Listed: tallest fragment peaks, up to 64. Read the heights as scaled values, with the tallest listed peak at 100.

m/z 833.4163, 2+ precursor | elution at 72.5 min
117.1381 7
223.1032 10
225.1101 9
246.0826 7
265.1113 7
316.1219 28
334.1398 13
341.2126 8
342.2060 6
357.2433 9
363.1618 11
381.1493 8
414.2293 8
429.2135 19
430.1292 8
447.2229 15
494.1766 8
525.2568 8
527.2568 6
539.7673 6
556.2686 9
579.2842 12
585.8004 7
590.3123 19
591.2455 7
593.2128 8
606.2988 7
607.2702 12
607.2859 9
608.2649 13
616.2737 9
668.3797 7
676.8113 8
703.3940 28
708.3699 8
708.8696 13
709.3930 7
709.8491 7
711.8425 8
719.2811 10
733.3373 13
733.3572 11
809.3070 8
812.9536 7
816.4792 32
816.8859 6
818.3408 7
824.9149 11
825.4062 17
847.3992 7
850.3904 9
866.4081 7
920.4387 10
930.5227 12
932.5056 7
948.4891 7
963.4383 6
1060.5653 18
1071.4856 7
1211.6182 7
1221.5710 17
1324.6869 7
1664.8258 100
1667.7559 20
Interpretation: SYENLENILDSIQK
Confidence in the match: high
Error: -4.6 ppm
Explained intensity: 18%
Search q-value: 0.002
Residues whose order the peaks leave open: S1-Y2, E3-L5, D10-K14
Matched peaks: [(590.31, "y5"), (703.39, "y6"), (816.48, "y7"), (930.52, "y8"), (708.37, "y12^2"), (607.27, "b5"), (963.44, "b8"), (719.28, "b6-17"), (708.87, "y12^2 M+1")]

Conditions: Proteins were cut into peptides with trypsin.